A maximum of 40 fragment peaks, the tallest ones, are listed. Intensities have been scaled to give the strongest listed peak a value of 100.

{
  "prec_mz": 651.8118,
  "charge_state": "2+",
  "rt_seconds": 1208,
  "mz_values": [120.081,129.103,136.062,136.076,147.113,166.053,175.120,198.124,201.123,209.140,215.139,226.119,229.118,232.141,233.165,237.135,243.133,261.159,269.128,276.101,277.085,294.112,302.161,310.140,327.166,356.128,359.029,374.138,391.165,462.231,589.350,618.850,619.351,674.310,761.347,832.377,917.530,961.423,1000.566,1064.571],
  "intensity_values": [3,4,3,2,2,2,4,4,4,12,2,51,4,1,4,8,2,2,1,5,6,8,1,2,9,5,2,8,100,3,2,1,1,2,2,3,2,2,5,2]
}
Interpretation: EVIEASPDGTER
Match confidence: probable, 90%
PTMs: none
Precursor error: -0.7 ppm
Cleavages seen: 7 of 11
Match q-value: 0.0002
Protein: Probable leucine--tRNA ligase, mitochondrial (Lars2, Q8VDC0)
Termini: one end was not made by the enzyme
Order taken from the database: E1-V2, P7-D8, G9-E11
Peak assignments: {"175.120": "y1", "462.231": "y4", "674.310": "y6", "761.347": "y7", "832.377": "y8", "961.423": "y9", "229.118": "b2", "201.123": "a2"}

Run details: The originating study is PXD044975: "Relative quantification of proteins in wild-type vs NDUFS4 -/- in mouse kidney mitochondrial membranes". Derived from Mus musculus. Sample conditions: material: kidney mitochondrial membranes; genotype: wild type; health: healthy; time: age 4-5 weeks. The proteins underwent trypsin digestion. Mass spectrometer: Q Exactive HF. Fragmentation method: HCD.